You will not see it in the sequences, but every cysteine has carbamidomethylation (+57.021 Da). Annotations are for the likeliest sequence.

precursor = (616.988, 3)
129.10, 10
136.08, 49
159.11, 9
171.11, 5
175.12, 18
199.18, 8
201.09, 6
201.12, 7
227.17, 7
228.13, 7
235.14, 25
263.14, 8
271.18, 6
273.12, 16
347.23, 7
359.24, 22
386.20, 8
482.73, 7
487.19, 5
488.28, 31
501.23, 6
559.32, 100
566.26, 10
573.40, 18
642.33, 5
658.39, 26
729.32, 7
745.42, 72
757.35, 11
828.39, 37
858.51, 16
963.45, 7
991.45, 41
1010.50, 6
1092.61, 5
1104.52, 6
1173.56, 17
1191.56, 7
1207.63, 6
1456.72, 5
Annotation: 175.12 (y1 +R); 359.24 (y3 +AL); 488.28 (y4 +E); 559.32 (y5 +A); 658.39 (y6 +V); 745.42 (y7 +S); 858.51 (y8 +L); 1092.61 (y10 +AY); 1207.63 (y11 +D); 263.14 (b2 +YV); 757.35 (b6); 828.39 (b7 +A); 991.45 (b8 +Y); 1191.56 (b10 +LS); 271.18 (y2-NH3); 1173.56 (b10-H2O); 235.14 (a2); 963.45 (a8); 171.11 (internal VA); 201.09 (internal AE); 201.12 (internal LS); 136.08 (Imm-Y)
Leading candidate: YVELHDAYLSVAEALR 99%
PTMs: none; Formula: C84H129N21O26; Theoretical neutral mass: 1847.9418 Da; Matched intensity: 78%; Taxon: Pseudoramibacter alactolyticus; Measured neutral mass: 1847.942 Da; Residues whose order the peaks leave open: Y1-V2, E3-H5, A14-L15

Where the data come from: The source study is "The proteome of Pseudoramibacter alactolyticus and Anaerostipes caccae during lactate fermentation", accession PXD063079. The study's record names Anaerostipes caccae and Pseudoramibacter alactolyticus. Conditions of this sample: material: cells; time: mid-exponential phase. Cleavage enzyme: trypsin. Instrument used: Q Exactive. Fragmentation used: HCD.